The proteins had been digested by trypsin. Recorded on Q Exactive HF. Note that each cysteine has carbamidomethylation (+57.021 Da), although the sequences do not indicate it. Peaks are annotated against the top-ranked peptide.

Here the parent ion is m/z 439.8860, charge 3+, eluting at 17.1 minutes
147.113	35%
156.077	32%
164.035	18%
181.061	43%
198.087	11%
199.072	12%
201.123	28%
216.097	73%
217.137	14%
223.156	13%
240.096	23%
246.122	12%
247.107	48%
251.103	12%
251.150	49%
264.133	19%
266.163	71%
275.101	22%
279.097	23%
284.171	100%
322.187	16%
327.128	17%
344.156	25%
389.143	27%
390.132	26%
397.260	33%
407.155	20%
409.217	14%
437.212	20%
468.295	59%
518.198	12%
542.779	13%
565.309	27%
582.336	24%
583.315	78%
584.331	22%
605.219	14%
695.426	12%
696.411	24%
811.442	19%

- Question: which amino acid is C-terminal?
  K = lysine.

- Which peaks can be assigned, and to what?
  * 147.113 = y1 +K
* 284.171 = y2 +H
* 397.260 = y3 +L
* 468.295 = y4 +A
* 583.315 = y5 +N[Deamidated]
* 696.411 = y6 +L
* 811.442 = y7 +D
* 216.097 = b2 +SQ
* 344.156 = b3 +Q
* 266.163 = y2-H2O
* 542.779 = y9-H2O^2
* 198.087 = b2-H2O
* 199.072 = b2-NH3
* 327.128 = b3-NH3
* 605.219 = b5-NH3
* 223.156 = internal-LH-CO
* 251.103 = internal-YD-CO
* 251.150 = internal-LH
* 279.097 = internal-YD
* 322.187 = internal-ALH
* 407.155 = internal-QYD
* 437.212 = internal-N[Deamidated]ALH

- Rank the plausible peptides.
  - SQQYDLN[Deamidated]ALHK: 0.90

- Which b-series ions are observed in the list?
  b2 and b3.